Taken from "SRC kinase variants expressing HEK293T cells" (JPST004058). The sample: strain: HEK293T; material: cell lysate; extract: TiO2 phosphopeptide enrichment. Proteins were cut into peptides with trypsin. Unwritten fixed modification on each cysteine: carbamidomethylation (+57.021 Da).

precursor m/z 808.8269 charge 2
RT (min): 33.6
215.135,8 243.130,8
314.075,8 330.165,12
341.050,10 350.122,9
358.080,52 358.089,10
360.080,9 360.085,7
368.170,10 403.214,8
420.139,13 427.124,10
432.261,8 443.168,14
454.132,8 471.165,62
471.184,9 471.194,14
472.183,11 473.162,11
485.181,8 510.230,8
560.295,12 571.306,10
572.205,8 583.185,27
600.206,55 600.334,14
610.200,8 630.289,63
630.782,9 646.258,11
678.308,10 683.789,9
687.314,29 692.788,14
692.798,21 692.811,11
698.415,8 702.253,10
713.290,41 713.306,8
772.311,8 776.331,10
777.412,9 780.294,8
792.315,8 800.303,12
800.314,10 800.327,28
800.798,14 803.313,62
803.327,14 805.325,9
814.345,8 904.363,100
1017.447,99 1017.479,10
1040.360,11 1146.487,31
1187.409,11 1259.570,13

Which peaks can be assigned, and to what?
y5+: 803.31
y6+: 904.36
y7+: 1017.45
y8+: 1146.49
y9+: 1259.57
y9++: 630.29
y10++: 687.31
b2+: 358.08
b3+: 471.17
b4+: 600.21
b5+: 713.29
b6+: 814.35
y10-H2O++: 678.31
b2-NH3+: 341.05
b4-NH3+: 583.19
a3+: 443.17
precursor-NH3++: 800.31

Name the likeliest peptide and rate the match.
Y[+79.9663]NLELTY[+79.9663]EHFK (confidence 99%)

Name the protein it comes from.
tRNA (guanine(37)-N(1))-methyltransferase (TRMT5, Q32P41), residues 171 to 181.